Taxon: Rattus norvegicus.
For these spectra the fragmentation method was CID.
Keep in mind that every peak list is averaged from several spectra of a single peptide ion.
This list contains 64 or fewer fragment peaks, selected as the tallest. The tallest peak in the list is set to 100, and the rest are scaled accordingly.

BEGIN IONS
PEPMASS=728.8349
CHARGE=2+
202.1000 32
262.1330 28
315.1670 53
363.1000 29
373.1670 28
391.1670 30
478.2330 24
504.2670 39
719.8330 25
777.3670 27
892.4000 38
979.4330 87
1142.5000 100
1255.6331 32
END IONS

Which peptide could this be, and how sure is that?
NSLYSDC[Carbamidomethyl]IIEDK - secure

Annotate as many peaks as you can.
262.1330 is y(2), 391.1670 is y(3), 504.2670 is y(4), 777.3670 is y(6), 892.4000 is y(7), 979.4330 is y(8), 1142.5000 is y(9), 1255.6331 is y(10), 315.1670 is b(3), 478.2330 is b(4), 373.1670 is y(3)-H2O, 719.8330 is precursor-H2O 2+, 363.1000 is internal SDC[Carbamidomethyl]

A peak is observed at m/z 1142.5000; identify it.
Assignment for m/z 1142.5000: y(9), i.e. the last 9 residues (YSDCIIEDK), charge 1+.